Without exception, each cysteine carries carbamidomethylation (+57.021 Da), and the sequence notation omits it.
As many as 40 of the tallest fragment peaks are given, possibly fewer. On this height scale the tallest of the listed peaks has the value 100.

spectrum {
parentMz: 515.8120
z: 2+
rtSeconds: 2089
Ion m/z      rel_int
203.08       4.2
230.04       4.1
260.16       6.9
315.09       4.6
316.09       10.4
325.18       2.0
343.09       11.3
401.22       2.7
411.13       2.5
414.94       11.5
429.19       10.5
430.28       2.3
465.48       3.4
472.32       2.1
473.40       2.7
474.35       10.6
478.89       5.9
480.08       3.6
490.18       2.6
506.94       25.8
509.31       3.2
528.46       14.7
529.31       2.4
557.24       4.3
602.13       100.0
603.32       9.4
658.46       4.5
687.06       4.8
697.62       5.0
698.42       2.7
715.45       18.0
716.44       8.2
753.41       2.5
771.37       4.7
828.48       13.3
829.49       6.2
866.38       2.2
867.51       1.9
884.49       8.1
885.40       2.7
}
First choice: SDLLQTLLK
Chance of being right: 0.99
Modifications: none
Molecular formula: C46H83N11O15
Calculated mass: 1029.6070 Da
Precursor error: +2.4 ppm
Share of listed intensity explained: 77%
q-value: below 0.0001
Organism: Eubacterium limosum
Precursor neutral mass: 1029.609 Da
Residues the ladder does not order: T6-L7
Identified fragments: b2 = 203.08, y2 = 260.16, b3 = 316.09, a4 = 401.22, b4-H2O = 411.13, y7^2+ = 414.94, b4 = 429.19, b4 13C = 430.28, y8^2+ = 472.32, y4 = 474.35, p-H2O^2+ = 506.94, b5 = 557.24, y5 = 602.13, y5 13C = 603.32, y6 = 715.45, y6 13C = 716.44, b7-H2O = 753.41, b7 = 771.37, y7 = 828.48, y7 13C = 829.49, b8-H2O = 866.38, b8 = 884.49, b8 13C = 885.40

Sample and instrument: The biological material was derived from Eubacterium limosum. Conditions of this sample: strain: ATCC 8486; genome: CP019962.1; material: cells; treatment: gamma-butyrobetaine as growth substrate; dose: 50 mM; medium: defined anaerobic low salt medium. Protein cleavage by trypsin. Tandem mass spectra were obtained on Orbitrap Fusion. Expect fragment mass errors of up to 0.5 m/z.